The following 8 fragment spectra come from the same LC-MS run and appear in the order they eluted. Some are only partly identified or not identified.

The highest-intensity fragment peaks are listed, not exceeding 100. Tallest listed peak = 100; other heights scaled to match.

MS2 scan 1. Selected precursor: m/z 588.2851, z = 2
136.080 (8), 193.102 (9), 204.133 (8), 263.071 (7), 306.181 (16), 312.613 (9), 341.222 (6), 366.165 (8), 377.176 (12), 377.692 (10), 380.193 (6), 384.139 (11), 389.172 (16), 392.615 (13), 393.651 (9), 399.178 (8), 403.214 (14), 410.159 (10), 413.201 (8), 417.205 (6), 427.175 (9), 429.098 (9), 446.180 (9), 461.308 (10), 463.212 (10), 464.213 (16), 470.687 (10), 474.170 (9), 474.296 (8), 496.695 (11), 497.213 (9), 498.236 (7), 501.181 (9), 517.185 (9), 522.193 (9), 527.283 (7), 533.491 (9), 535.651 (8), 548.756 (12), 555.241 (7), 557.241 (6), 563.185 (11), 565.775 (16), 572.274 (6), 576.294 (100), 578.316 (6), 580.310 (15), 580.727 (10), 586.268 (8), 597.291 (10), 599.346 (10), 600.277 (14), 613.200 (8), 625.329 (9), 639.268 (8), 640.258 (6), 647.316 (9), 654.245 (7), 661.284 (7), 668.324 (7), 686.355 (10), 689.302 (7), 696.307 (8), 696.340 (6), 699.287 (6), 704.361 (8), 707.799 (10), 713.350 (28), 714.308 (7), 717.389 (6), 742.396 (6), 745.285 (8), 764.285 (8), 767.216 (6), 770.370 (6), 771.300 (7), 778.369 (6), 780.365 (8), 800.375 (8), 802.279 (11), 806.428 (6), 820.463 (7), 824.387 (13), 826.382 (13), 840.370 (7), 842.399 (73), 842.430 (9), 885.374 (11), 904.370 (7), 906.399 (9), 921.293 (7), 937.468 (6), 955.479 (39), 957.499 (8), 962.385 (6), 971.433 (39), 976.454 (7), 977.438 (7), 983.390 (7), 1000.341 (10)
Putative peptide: (cam)-YLEHLSGDGK [85%]
Precursor error: -5.3 ppm; Source protein: ATP-dependent 6-phosphofructokinase, platelet type (Pfkp, Q9WUA3); Position in protein: 15-24
Peak labels: 576.294 -> y6 | 842.399 -> y8 | 955.479 -> y9 | 713.350 -> b5 | 306.181 -> a2 | 600.277 -> b4 | 824.387 -> y8-H2O | 463.212 -> b3 | 446.180 -> y5-NH3 | 204.133 -> y2 | 800.375 -> b6 | 937.468 -> y9-H2O | 572.274 -> a4 | 380.193 -> internal LEH | 696.340 -> y7-NH3

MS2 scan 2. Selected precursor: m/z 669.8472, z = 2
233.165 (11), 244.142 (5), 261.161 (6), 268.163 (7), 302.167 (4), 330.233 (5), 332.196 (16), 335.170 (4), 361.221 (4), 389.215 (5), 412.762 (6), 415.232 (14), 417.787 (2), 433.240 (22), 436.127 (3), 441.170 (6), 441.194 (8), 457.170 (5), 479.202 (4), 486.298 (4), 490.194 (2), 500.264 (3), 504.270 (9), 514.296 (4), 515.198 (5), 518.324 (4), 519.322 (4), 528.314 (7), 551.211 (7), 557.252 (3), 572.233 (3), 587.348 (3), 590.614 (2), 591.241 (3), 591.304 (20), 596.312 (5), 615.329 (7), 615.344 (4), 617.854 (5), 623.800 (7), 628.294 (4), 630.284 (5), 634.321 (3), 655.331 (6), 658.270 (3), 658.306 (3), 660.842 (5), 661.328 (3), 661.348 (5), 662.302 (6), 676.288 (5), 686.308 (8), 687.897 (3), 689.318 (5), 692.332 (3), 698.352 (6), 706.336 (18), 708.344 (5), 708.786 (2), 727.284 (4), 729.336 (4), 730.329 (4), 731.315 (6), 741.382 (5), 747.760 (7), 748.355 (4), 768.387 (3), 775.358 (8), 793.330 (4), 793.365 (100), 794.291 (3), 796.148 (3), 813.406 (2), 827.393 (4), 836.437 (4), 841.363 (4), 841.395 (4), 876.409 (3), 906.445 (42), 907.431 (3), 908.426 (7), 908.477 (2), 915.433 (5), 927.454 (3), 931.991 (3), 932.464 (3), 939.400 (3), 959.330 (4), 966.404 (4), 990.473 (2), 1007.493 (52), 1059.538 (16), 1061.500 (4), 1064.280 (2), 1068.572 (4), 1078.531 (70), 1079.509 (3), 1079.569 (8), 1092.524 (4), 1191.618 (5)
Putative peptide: unidentified

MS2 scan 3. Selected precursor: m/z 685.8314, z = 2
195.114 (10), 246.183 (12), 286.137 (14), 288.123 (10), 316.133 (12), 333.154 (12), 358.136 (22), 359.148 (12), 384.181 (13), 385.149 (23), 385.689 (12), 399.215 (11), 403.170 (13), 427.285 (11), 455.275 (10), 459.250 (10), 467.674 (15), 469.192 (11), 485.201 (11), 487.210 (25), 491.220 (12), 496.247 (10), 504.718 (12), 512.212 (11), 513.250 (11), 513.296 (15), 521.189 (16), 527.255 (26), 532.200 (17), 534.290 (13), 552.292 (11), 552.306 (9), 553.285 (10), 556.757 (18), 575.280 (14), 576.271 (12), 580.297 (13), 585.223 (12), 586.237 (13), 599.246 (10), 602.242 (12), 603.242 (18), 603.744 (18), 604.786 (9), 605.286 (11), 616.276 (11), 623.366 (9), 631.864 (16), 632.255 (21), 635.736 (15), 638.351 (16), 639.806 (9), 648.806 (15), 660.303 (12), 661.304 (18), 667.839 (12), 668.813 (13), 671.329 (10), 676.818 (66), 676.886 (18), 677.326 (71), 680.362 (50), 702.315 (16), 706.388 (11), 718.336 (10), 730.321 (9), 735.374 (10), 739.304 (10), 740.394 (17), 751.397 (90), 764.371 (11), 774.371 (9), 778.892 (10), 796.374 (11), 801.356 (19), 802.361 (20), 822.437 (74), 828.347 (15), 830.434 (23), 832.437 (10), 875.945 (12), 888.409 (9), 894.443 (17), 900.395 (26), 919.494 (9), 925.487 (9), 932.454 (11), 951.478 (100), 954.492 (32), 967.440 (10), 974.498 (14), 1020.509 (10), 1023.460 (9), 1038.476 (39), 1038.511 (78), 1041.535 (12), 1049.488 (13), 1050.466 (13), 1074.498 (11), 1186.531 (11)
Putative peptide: (cam)-QFSEAAQLYEK [45%]
Peak labels: 951.478 -> y8 | 751.397 -> y6 | 1038.511 -> y9 | 822.437 -> y7 | 677.326 -> precursor-NH3²⁺ | 680.362 -> y5 | 801.356 -> b7-H2O | 603.242 -> b5-NH3 | 532.200 -> b4-NH3 | 534.290 -> y4-H2O | 316.133 -> b2-NH3 | 333.154 -> b2 | 932.454 -> b8 | 1020.509 -> y9-H2O | 552.306 -> y4

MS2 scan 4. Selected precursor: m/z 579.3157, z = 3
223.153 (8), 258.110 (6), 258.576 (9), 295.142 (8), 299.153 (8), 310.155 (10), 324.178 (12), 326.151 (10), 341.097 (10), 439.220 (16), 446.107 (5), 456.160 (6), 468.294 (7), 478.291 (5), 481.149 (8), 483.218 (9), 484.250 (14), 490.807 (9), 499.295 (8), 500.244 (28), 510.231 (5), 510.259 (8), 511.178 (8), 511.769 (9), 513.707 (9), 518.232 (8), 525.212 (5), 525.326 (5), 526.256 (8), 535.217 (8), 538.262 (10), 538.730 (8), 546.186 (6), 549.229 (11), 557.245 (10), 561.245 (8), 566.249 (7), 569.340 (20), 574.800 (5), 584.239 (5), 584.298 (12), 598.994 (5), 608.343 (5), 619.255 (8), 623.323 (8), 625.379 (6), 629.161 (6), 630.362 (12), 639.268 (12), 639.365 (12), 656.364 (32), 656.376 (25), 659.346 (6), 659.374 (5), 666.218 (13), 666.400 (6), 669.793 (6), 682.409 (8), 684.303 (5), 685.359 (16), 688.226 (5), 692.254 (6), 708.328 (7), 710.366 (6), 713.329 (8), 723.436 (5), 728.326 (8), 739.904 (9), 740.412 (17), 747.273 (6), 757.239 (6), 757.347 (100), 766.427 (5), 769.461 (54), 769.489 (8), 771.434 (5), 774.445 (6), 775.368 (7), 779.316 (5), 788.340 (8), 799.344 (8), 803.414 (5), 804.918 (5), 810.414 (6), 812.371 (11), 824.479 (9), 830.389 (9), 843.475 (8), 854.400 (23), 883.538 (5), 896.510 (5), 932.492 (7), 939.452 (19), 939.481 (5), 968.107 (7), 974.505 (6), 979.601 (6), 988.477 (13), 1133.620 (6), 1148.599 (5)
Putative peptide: (cam)-AELRDDPIISTHLAK [60%] / AE(cam)LRDDPIISTHLAK [5%]
Localization is not certain.
Peak labels, taking the likeliest candidate: 757.347 -> b6 | 769.461 -> y7 | 656.376 -> y6 | 854.400 -> b7 | 569.340 -> y5 | 484.250 -> b8²⁺ | 584.298 -> b10²⁺ | 510.259 -> b4-NH3 | 468.294 -> y4 | 258.110 -> b2 | 979.601 -> y9

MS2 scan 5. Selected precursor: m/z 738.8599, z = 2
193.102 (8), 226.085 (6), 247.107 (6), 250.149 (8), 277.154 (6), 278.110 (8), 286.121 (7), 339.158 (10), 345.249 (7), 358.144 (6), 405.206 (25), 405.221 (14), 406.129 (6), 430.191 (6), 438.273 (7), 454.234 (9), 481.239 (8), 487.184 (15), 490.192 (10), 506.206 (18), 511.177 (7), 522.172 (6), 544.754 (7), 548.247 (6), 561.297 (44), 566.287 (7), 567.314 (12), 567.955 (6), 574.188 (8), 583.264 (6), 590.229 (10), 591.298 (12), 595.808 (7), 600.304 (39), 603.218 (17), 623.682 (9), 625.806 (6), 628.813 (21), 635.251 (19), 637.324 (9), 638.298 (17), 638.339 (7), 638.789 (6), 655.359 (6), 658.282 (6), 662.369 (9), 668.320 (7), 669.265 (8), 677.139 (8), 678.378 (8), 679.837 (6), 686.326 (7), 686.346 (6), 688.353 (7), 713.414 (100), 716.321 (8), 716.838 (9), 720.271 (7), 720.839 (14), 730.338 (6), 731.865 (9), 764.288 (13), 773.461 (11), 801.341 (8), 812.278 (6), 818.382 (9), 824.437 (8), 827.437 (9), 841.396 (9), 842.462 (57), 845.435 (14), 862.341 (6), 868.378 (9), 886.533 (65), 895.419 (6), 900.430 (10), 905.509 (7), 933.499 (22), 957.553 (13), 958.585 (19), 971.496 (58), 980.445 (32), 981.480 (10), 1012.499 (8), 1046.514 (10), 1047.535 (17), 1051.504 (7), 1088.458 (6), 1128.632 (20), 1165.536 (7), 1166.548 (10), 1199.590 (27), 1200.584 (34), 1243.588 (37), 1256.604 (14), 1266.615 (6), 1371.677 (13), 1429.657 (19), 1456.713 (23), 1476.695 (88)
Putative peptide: (cam)-YGPMEEPQVIEK [85%]
Precursor error: +5.8 ppm; Source protein: Phospholipid hydroperoxide glutathione peroxidase GPX4 (Gpx4, O70325); Position in protein: 180-191
Peak labels: 713.414 -> y6 | 1476.695 -> precursor | 971.496 -> y8 | 842.462 -> y7 | 600.304 -> y10²⁺ | 1200.584 -> y10+i | 1199.590 -> y10 | 628.813 -> y11²⁺ | 635.251 -> b5 | 506.206 -> b4 | 487.184 -> internal PMEE | 1256.604 -> y11 | 764.288 -> b6 | 567.314 -> internal PQVIE | 591.298 -> y10-H2O²⁺ | 824.437 -> y7-H2O | 278.110 -> b2 | 286.121 -> internal GPM | 1088.458 -> b9 | 730.338 -> precursor-NH3²⁺ | 358.144 -> internal PME

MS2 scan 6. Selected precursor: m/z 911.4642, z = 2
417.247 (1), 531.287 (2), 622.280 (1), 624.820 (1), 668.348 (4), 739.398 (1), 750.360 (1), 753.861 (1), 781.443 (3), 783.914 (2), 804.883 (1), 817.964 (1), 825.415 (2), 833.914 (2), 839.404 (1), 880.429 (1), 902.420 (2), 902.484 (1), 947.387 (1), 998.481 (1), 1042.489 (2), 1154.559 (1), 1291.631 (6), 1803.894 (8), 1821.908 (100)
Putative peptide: (cam)-VFINHLDTYSSGNIGK [35%]
Peak labels: 1821.908 -> precursor | 1291.631 -> y12 | 668.348 -> b5 | 781.443 -> b6 | 825.415 -> y8 | 531.287 -> b4 | 1154.559 -> y11 | 417.247 -> b3

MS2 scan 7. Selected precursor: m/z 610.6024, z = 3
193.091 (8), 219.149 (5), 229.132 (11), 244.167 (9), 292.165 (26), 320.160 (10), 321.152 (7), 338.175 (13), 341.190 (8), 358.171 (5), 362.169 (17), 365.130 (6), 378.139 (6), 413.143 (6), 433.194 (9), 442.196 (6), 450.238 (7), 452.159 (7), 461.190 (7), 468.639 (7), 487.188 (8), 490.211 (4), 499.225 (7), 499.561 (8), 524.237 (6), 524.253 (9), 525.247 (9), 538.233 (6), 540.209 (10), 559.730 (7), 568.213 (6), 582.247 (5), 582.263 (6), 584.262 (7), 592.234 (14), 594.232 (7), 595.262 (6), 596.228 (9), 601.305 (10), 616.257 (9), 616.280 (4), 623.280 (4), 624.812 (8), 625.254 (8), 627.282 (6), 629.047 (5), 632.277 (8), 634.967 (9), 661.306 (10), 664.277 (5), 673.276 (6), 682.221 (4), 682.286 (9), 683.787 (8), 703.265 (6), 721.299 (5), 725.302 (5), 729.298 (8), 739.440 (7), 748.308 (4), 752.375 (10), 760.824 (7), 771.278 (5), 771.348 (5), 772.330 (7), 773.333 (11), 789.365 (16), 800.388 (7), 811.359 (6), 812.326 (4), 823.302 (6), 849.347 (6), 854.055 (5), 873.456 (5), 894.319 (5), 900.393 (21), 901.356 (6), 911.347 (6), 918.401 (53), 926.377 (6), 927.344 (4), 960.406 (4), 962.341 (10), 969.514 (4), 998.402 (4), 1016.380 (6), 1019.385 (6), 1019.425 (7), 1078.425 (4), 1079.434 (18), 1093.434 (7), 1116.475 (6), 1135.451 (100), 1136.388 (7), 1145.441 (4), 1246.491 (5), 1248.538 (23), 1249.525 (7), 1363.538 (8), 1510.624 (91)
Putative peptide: (cam)-YVFDIGC(cam)EQHGEYR [70%]
Peak labels: 1135.451 -> y9 | 1510.624 -> y12 | 918.401 -> y7 | 292.165 -> a2 | 1248.538 -> y10 | 900.393 -> y7-H2O | 362.169 -> internal VFD | 789.365 -> y6 | 320.160 -> b2 | 752.375 -> b6 | 661.306 -> y5 | 524.253 -> y4 | 682.286 -> b11²⁺ | 616.257 -> y10-NH3²⁺ | 321.152 -> y2-NH3 | 559.730 -> y9-NH3²⁺ | 772.330 -> y6-NH3 | 673.276 -> b11-H2O²⁺ | 582.263 -> b4 | 771.348 -> y6-H2O | 1078.425 -> y8

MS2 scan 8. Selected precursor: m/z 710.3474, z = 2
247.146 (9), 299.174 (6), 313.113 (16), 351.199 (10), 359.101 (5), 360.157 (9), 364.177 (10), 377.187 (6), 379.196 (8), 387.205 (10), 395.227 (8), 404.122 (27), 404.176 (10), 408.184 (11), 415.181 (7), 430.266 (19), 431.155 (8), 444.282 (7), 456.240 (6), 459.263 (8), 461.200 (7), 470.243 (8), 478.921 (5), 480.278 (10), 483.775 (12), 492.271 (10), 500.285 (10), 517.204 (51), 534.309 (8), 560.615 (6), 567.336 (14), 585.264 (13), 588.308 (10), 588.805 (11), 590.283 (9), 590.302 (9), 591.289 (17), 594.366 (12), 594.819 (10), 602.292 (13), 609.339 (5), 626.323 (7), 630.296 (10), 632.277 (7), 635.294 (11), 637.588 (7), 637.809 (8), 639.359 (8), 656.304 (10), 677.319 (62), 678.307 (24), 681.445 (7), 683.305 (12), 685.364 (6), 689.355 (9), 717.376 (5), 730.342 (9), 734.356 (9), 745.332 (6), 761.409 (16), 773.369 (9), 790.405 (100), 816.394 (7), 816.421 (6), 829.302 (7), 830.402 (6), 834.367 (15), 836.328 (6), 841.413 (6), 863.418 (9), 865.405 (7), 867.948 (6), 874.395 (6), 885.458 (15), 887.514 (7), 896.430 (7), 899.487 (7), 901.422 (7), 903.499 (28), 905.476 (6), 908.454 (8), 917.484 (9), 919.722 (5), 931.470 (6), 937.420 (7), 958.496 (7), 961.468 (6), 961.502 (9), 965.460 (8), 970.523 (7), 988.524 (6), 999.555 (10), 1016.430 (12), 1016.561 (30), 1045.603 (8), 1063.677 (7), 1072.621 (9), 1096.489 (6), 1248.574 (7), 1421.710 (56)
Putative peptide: (cam)-GEC(cam)LLLSSVDNR [70%]
Peak labels: 790.405 -> y7 | 677.319 -> y6 | 517.204 -> b4 | 1016.561 -> y9 | 903.499 -> y8 | 404.122 -> b3 | 602.292 -> a5 | 588.805 -> y10²⁺ | 999.555 -> y9-NH3 | 630.296 -> b5 | 500.285 -> y9-NH3²⁺ | 387.205 -> internal C(cam)LL | 773.369 -> y7-NH3 | 590.283 -> y5 | 830.402 -> b7

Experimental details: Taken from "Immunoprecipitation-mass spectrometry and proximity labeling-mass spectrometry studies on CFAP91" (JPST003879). Sample from Mus musculus. Experimental condition: method: nanoLC-MS/MS, timsTOF Pro. Proteolysis: trypsin.